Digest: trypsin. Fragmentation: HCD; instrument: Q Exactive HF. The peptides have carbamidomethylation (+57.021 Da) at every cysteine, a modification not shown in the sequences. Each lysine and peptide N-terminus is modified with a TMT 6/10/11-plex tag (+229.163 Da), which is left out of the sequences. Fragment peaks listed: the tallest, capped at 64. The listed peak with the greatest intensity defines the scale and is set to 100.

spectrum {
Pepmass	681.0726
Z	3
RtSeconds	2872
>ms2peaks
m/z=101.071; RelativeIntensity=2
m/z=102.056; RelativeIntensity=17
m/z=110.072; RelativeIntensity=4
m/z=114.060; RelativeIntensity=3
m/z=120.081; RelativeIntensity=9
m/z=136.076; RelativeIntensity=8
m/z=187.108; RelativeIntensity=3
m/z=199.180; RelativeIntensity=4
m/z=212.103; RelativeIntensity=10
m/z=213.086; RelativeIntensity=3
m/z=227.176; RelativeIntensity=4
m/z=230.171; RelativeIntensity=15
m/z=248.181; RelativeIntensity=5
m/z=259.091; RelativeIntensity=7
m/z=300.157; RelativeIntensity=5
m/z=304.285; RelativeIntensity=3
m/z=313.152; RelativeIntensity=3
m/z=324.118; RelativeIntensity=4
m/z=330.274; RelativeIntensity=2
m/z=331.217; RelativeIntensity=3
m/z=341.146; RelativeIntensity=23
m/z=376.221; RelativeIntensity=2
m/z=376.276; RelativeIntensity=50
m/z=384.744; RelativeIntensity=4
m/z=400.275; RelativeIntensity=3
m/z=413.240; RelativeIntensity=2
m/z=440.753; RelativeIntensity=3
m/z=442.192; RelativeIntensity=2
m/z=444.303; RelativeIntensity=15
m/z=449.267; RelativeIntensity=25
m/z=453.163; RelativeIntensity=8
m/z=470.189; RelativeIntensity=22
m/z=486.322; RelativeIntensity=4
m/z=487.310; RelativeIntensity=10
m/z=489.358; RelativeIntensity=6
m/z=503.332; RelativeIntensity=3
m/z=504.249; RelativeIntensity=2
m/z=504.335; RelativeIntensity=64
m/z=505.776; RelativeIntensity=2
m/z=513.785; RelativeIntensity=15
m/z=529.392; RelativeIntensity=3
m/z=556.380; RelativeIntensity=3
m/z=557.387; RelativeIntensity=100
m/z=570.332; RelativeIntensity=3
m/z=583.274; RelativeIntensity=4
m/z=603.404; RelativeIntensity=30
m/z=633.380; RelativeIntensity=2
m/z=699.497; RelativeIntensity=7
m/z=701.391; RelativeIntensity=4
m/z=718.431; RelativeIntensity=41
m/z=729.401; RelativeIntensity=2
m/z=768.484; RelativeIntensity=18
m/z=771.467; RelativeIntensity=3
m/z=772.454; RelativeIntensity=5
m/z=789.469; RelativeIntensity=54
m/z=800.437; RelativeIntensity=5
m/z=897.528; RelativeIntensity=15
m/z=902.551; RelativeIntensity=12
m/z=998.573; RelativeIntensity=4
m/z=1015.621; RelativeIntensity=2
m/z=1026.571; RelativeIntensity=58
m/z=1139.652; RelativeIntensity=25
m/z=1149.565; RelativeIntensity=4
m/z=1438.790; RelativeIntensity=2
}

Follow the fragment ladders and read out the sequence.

The 3+ precursor ion, m/z 681.0726, has neutral mass 2040.196 Da.

Start at 19.018 (water plus a proton) and follow the y series from the C-terminus:
y1 376.276: +357.258 = K(+229.16)
y2 504.335: +128.059 = Q
y3 603.404: +99.069 = V
y4 718.431: +115.027 = D
y5 789.469: +71.038 = A
y6 902.551: +113.082 = L/I
Final y -> MH+: 1138.65 = a stretch that the mass alone does not identify

Beginning at a proton (1.007), read the b ions from the N-terminus:
b1 331.217: +330.210 = T with the terminal +229.16
b2 444.303: +113.086 = L/I
b3 557.387: +113.084 = L/I
b5 768.484: +211.097 = a gap consistent with N + P
b6 897.528: +129.044 = E
b7 1026.571: +129.043 = E
b8 1139.652: +113.081 = L/I
b? 1438.790: +299.138 = a stretch that the mass alone does not identify
Last b ion to MH+ minus water: 584.40 = a stretch that the mass alone does not identify

Combined: TLL[gap 211.097]EELLADVQK. These steps give only the mass of each gap. Mass does not tell L from I, so L stands for either.

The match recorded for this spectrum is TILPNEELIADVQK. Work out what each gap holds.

211.097 = PN (calculated 211.096)
Calculated mass 2040.187 Da; observed 2040.196 Da.

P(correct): 0.99
Marked peaks: {"imm(Q)": 101.07, "imm(E)": 102.06, "internal-IL-CO": 199.18, "internal-PN": 212.10, "internal-IL": 227.18, "cleaved tag": 230.17, "internal-EE": 259.09, "internal-IAD": 300.16, "b1": 331.22, "internal-PNE": 341.15, "y1": 376.28, "internal-LIAD": 413.24, "b2": 444.30, "internal-PNEE": 470.19, "y2-H2O": 486.32, "y2-NH3": 487.31, "y2": 504.34, "a3": 529.39, "b3": 557.39, "internal-PNEEL": 583.27, "y3": 603.40, "y4": 718.43, "b5": 768.48, "y5": 789.47, "b6": 897.53, "y6": 902.55, "a7": 998.57, "b7": 1026.57, "b8": 1139.65, "b11": 1438.79}